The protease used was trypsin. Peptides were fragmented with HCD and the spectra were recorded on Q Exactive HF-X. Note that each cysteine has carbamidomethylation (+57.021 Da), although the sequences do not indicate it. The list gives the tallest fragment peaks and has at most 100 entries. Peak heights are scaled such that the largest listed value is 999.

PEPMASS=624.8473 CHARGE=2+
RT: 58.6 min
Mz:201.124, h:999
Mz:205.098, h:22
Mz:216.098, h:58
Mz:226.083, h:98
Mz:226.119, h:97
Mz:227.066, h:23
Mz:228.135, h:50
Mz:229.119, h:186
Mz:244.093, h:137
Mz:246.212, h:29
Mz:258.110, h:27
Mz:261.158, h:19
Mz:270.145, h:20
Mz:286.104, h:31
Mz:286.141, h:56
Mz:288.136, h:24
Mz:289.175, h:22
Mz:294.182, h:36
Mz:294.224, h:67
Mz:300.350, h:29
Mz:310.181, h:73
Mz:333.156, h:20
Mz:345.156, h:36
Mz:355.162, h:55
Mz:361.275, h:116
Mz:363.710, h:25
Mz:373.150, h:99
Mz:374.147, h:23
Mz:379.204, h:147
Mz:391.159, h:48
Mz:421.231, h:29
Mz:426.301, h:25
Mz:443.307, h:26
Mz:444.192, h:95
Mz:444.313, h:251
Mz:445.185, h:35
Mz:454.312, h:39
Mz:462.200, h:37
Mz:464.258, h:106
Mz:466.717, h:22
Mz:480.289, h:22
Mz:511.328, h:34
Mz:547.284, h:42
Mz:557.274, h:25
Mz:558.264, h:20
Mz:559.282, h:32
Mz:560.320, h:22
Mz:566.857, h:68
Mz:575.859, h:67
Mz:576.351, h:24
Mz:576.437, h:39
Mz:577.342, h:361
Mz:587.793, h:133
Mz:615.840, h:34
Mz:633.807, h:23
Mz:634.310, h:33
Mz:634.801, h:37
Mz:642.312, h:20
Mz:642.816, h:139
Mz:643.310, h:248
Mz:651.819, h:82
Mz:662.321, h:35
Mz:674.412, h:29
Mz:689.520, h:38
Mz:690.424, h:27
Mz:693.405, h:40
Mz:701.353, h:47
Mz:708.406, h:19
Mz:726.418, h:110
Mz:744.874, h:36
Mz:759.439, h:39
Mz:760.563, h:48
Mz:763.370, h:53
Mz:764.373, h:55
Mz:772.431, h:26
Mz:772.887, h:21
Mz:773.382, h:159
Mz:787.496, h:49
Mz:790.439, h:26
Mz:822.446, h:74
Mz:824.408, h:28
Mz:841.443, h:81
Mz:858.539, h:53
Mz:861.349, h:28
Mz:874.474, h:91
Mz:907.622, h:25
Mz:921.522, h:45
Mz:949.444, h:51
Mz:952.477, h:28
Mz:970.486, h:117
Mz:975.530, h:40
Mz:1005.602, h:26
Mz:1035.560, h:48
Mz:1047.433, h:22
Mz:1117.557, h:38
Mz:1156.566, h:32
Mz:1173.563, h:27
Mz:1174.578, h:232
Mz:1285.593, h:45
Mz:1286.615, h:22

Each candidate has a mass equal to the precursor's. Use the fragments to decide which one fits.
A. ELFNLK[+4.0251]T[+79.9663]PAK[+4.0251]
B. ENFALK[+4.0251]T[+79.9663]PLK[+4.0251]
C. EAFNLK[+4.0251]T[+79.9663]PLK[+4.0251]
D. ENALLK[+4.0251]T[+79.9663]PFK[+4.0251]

The answer is B, ENFALK[+4.0251]T[+79.9663]PLK[+4.0251]. Number of matched b and y ions: 1 for A, 9 for B, 5 for C and 4 for D.

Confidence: 99%
Fragment matches: 444.31 [y4-98], 244.09 [b2], 361.28 [y3], 373.15 [b3-18], 226.08 [b2-18], 444.19 [b4-18], 575.86 [precursor-98^2], 216.10 [a2], 858.54 [y7], 787.50 [y6], 391.16 [b3], 760.56 [y7-98], 454.31 [y8-98^2], 576.44 [y5-98], 689.52 [y6-98], 462.20 [b4], 615.84 [precursor-18^2], 246.21 [y2-18], 674.41 [y5], 1005.60 [y8], 790.44 [b7-98], 557.27 [b5-18], 907.62 [y8-98], 227.07 [b2-17], 560.32 [y9^2], 333.16 [internal NFA]